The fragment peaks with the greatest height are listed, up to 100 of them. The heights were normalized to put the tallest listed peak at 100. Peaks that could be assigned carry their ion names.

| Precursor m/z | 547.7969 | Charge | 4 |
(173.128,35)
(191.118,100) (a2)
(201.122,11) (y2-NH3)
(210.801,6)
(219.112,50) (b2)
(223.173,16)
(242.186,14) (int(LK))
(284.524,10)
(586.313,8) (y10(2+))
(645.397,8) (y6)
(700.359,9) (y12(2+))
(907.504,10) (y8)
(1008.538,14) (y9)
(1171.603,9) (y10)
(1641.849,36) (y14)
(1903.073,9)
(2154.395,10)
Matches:
#1 FASLKIEEVYTFDRLASAK (prob. 90%)
Modified residues: none; Molecular formula: C101H158N24O30; Calculated mass: 2187.1576 Da; Mass error: +0.4 ppm; Backbone bonds with an ion: 7 of 18; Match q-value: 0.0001; Organism: Nitrososphaera viennensis; Neutral mass: 2187.158 Da; Stretches of unproven order: F1-A2, S3-K5, I6-E7, E8-V9, F12-D13, R14-K19

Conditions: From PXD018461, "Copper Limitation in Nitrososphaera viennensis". The sample was taken from Nitrososphaera viennensis EN76. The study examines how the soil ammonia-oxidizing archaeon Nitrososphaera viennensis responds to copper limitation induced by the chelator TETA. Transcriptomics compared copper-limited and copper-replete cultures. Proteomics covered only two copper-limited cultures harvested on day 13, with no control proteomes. Experimental condition: strain: EN76; material: cells; treatment: copper limitation (TETA chelator); time: 13 days; extract: TRIzol protein extract. Peptides were produced with trypsin as the protease. Source instrument: Q Exactive Plus. Charge deconvolution was applied to those fragments whose charge was readable.